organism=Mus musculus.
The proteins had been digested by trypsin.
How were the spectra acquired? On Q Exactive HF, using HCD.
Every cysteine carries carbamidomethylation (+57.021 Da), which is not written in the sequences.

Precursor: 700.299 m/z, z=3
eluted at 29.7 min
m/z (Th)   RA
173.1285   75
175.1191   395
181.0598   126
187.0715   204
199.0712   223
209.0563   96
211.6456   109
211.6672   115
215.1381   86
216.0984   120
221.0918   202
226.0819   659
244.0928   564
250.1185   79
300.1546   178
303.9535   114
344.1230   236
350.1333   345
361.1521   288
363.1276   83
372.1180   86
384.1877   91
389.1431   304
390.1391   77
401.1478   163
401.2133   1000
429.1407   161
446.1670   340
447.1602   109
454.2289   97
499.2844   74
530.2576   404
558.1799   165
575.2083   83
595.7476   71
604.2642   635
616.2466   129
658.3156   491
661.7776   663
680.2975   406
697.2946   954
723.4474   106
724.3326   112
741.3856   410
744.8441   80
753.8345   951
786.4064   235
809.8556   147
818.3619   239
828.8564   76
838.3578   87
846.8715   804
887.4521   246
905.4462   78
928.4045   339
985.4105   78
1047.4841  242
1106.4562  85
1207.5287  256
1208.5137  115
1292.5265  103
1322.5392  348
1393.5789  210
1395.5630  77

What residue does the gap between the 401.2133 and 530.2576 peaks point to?
The interval measures 129.0443 and matches glutamate (E), residue mass 129.0426.

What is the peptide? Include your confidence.
#1 ENYGELADCCTKQEPER | 99%

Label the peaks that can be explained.
mz,ion
401.2133,y3
697.2946,y11 2+
753.8345,y12 2+
846.8715,y14 2+
661.7776,y10 2+
226.0819,b2-H2O
604.2642,y9 2+
244.0928,b2
658.3156,y5
530.2576,y4
175.1191,y1
1322.5392,y10
350.1333,int. YGE
446.1670,b4-H2O
928.4045,y15 2+
389.1431,b3-H2O
1207.5287,y9
887.4521,y7
1047.4841,y8
818.3619,y13 2+
786.4064,y6
1393.5789,y11
187.0715,int. GE
221.0918,int. YG
300.1546,int. GEL
809.8556,y13-NH3 2+
216.0984,a2
384.1877,y3-NH3
838.3578,y14-NH3 2+
575.2083,b5-H2O
744.8441,y12-H2O 2+
985.4105,y16 2+
595.7476,y9-NH3 2+

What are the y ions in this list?
y1, y3, y4, y5, y6, y7, y8, y9, y10, y11, y12, y13, y14, y15 and y16.

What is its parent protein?
Albumin (Alb, P07724), residues 106 to 122.

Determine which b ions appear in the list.
b2.